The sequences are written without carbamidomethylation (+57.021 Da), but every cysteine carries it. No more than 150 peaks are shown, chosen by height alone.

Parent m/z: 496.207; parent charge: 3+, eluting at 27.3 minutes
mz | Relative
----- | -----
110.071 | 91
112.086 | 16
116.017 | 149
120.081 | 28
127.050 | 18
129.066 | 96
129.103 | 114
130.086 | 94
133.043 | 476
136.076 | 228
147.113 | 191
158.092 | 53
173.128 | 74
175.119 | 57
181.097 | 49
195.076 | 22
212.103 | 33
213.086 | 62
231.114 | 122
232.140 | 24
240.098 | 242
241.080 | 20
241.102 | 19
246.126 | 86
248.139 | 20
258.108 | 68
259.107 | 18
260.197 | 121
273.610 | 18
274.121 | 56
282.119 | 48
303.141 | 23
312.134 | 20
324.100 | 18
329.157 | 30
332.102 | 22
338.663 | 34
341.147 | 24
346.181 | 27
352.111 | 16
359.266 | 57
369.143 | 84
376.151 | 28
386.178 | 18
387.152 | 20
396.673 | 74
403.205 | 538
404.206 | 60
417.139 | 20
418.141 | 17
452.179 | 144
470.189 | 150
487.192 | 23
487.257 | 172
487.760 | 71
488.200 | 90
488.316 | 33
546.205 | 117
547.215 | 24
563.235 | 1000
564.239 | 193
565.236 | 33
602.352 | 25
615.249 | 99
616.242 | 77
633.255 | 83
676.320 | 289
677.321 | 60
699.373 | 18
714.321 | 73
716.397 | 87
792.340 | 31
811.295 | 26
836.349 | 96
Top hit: EQETYCICGNGR
P(correct): 0.99
Alternatives: none close
Elemental formula: C58H91N19O23S2
Intensity explained: 65%
Protein match: Alpha-2-macroglobulin (A2M, Q7SIH1)
Position in protein: 843-854
Taxon: Bos taurus
Stretches of unproven order: E1-Q2
Fragment annotation: [(563.235, "y5+"), (403.205, "y4+"), (133.043, "imm. C(cam)"), (676.320, "y6+"), (240.098, "b2-H2O+"), (136.076, "imm. Y"), (564.239, "y5+ isotope"), (470.189, "b4-H2O+"), (546.205, "y5-NH3+"), (615.249, "y10++"), (836.349, "y7+"), (488.200, "b4+"), (246.126, "CI-CO internal"), (369.143, "b3-H2O+"), (633.255, "b5-H2O+"), (258.108, "b2+"), (677.321, "y6+ isotope"), (404.206, "y4+ isotope"), (175.119, "y1+"), (274.121, "CI internal"), (158.092, "y1-NH3+"), (282.119, "y5++"), (338.663, "y6++"), (329.157, "y3-NH3+"), (346.181, "y3+"), (811.295, "b6+"), (232.140, "y2+"), (332.102, "CGN internal"), (241.080, "b2-NH3+"), (387.152, "b3+"), (241.102, "b2-H2O+ isotope"), (324.100, "YC internal"), (273.610, "y5-NH3++"), (386.178, "y4-NH3+"), (112.086, "imm. R-NH3")]

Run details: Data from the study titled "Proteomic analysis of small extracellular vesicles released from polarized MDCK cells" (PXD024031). The origin of the sample is Canis lupus familiaris. Sample conditions: strain: MDCK; material: small extracellular vesicles (100,000 g pellet) from conditioned medium; medium: culture medium without fetal bovine serum. Cleavage enzyme: trypsin. Spectra from Q Exactive.